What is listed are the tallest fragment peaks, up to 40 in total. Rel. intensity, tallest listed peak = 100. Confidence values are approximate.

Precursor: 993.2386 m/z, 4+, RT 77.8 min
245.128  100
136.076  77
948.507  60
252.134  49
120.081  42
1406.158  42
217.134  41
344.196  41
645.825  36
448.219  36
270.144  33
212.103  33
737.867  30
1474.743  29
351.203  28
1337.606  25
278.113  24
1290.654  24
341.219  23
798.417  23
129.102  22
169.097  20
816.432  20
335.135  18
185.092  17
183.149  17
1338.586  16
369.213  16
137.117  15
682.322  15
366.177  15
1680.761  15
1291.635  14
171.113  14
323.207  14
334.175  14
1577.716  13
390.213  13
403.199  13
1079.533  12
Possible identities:
* IGYNPATVPFVPISGWHGDNMLEPSPNMPWFKGWK (confidence 0.90)
Calculated monoisotopic mass: 3968.9171 Da; Mass error: +2.1 ppm; Matched intensity: 80%; Bond coverage: 10 of 34; Precursor neutral mass: 3968.925 Da; Residues the ladder does not order: I1-G2, P5-V8, P9-V11, P12-E23, P24-S25, P26-N27, P29-K32, G33-K35
Peak assignments:
390.21 y3
948.51 y7
1079.53 y8
1290.65 y10
645.83 y10 2+
1474.74 y12
737.87 y12 2+
1406.16 y24 2+
171.11 b2
334.18 b3
448.22 b4
816.43 b8
129.10 y1-H2O
798.42 b8-H2O
169.10 internal PA
185.09 internal PS
212.10 internal NP
217.13 internal PF-CO
245.13 internal PF
252.13 internal PAT-H2O
270.14 internal PAT
278.11 internal YN
335.14 internal GYN
344.20 internal VPF
369.21 internal PATV
120.08 immonium F
136.08 immonium Y

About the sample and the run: The analysed material came from Homo sapiens. Sample conditions: strain: MCF-7; material: cell lysate; method: SILAC, Q Exactive; silac pair: MCF-7 vs MCF-7 control. The digesting enzyme was trypsin. These are HCD spectra.